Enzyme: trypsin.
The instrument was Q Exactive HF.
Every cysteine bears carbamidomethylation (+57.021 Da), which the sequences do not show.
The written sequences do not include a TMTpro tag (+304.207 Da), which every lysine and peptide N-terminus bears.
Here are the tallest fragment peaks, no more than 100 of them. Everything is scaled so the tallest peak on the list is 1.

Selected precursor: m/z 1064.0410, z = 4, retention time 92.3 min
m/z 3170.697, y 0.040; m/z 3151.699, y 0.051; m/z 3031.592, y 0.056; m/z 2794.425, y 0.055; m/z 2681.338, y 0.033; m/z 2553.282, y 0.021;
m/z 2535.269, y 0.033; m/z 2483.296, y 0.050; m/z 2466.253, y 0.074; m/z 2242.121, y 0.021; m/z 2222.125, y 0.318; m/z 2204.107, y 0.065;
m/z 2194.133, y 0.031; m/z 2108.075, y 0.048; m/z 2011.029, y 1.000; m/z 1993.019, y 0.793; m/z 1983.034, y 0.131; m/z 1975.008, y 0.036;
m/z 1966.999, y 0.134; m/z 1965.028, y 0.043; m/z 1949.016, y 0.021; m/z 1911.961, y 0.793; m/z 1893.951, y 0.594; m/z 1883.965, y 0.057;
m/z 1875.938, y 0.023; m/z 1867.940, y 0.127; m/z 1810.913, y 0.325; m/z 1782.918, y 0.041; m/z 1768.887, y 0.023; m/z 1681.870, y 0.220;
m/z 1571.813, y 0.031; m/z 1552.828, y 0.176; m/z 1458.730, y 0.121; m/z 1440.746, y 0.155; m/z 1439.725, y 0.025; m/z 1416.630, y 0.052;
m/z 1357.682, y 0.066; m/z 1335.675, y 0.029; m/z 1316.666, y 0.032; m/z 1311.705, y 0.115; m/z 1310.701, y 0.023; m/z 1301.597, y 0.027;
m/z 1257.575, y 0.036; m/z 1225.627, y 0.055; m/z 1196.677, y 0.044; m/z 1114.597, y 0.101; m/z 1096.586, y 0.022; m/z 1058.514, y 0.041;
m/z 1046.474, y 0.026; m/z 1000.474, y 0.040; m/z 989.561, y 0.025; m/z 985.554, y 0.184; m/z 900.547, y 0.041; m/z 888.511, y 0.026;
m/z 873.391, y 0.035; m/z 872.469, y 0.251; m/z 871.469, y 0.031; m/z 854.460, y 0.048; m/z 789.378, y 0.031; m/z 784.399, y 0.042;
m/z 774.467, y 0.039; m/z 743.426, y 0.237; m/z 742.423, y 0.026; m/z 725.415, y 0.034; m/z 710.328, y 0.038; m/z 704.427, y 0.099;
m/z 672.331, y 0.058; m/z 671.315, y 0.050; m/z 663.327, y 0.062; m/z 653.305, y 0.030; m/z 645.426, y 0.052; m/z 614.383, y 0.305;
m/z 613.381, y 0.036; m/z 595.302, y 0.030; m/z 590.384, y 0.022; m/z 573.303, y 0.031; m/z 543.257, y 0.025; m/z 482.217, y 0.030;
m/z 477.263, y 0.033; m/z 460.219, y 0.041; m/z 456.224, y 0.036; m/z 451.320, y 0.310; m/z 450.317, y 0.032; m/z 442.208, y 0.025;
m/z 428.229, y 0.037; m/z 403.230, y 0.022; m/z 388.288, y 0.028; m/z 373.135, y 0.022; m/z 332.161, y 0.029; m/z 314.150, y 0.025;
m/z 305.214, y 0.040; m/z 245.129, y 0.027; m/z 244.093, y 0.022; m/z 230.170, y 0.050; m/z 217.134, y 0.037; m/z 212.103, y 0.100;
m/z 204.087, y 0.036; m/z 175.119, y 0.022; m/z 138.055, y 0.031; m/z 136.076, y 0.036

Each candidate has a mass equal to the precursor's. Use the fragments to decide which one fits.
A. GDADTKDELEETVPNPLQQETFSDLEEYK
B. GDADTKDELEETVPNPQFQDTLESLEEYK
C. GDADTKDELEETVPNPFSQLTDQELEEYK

C. Totals of matched b and y ions: 11 for A, 11 for B and 15 for C.

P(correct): 0.99
Fragment assignments: y_1 = 451.320, y_2 = 614.383, y_4 = 872.469, y_3 = 743.426, y_11-18 = 1681.870, y_5 = 985.554, b_8 = 1440.746, y_9 = 1458.730, b_7 = 1311.705, y_6 = 1114.597, y_8 = 1357.682, b_4 = 663.327, y_7-17 = 1225.627, PNPFSQ internal = 671.315, y_4-18 = 854.460, b_6 = 1196.677, PFSQ internal = 460.219, tag ion = 305.214, y_4-17^2 = 428.229, PNPF internal = 456.224, immonium Y = 136.076, y_3-18 = 725.415, b_2 = 477.263, y_10 = 1571.813, PFSQL internal = 573.303, PFS internal = 332.161, b_21-18^2 = 1439.725, PNPFS internal = 543.257, PFS-18 internal = 314.150, y_12-18 = 1768.887, y_6-18 = 1096.586, DQE internal = 373.135, y_19-18 = 2553.282, y_16 = 2242.121